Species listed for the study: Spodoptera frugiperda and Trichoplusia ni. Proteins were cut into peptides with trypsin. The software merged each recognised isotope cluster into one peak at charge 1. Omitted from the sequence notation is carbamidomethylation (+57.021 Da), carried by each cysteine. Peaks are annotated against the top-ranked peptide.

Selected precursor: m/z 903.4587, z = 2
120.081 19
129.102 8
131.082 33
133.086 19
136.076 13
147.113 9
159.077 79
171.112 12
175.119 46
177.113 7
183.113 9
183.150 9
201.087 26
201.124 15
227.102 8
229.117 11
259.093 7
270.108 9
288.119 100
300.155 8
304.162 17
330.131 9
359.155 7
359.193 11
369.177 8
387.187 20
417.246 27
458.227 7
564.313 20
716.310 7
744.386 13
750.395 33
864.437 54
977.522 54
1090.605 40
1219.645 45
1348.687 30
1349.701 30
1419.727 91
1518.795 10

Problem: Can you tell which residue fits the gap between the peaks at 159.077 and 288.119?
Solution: They sit 129.042 apart, and that matches glutamate (E) (residue mass 129.043).

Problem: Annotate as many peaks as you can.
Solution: imm(F) = 120.08 | a_2 = 131.08 | b_2 = 159.08 | int VA = 171.11 | y_1 = 175.12 | int AE = 201.09 | int EV-CO = 201.12 | int EV = 229.12 | int EE = 259.09 | b_3-H2O = 270.11 | b_3 = 288.12 | int AEV = 300.16 | y_2 = 304.16 | int AEE = 330.13 | a_4 = 359.19 | b_4-H2O = 369.18 | b_4 = 387.19 | y_3 = 417.25 | b_5 = 458.23 | y_4 = 564.31 | b_7 = 716.31 | y_5 = 750.40 | y_6 = 864.44 | y_7 = 977.52 | y_8 = 1090.61 | y_9 = 1219.65 | y_10 = 1348.69 | y_10 isotope = 1349.70 | y_11 = 1419.73 | y_12 = 1518.80

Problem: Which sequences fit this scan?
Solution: SAEVAEELLNWFLER (confident)

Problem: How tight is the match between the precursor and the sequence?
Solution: Taking 903.4571 as the calculated m/z, the error equals +1.8 ppm.

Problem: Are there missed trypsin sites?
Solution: Count: 0.